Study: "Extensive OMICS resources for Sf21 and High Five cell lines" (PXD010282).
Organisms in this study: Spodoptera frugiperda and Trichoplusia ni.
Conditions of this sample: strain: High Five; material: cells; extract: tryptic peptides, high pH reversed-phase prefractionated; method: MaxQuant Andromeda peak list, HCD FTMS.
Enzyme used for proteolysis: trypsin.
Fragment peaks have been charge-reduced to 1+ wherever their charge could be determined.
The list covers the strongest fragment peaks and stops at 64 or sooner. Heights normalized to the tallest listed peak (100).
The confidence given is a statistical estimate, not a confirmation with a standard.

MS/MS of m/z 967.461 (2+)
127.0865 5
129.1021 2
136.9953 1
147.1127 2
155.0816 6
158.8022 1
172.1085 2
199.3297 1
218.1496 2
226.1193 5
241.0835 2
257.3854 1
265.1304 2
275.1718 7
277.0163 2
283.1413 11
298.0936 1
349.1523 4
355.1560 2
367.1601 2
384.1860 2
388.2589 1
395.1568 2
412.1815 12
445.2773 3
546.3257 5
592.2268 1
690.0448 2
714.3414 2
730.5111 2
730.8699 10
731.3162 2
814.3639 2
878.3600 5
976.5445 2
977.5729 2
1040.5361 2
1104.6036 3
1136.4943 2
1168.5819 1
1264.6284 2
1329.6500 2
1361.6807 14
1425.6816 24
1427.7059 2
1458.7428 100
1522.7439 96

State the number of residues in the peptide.
A total of 19 residues.

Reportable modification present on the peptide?
Yes. Present: carbamidomethylation on C7 and oxidation on M12.

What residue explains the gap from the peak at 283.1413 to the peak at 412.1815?
The gap is 129.0402, which matches glutamate (E), residue mass 129.0426.

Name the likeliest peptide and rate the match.
- GPQEPPC[Carbamidomethyl]GATFM[Oxidation]VTGLGAK [0.99]

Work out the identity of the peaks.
{"a2": 127.0865, "y1-H2O": 129.1021, "y1": 147.1127, "b2": 155.0816, "y2": 218.1496, "int. PQ": 226.1193, "b3-H2O": 265.1304, "y3": 275.1718, "b3": 283.1413, "a4": 384.1860, "y4": 388.2589, "b4-NH3": 395.1568, "b4": 412.1815, "y5": 445.2773, "y6": 546.3257, "y10-CH4SO": 976.5445, "y10": 1040.5361, "y12-CH4SO": 1104.6036, "y13-CH4SO": 1264.6284, "y14-CH4SO": 1361.6807, "y14": 1425.6816, "y15-CH4SO": 1458.7428, "y15": 1522.7439}

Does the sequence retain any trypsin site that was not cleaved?
No missed sites.

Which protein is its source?
Regucalcin (LOC113500261, A0A7E5W7X7, Trichoplusia ni), residues 298 to 316.

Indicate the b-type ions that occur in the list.
b2, b3 and b4.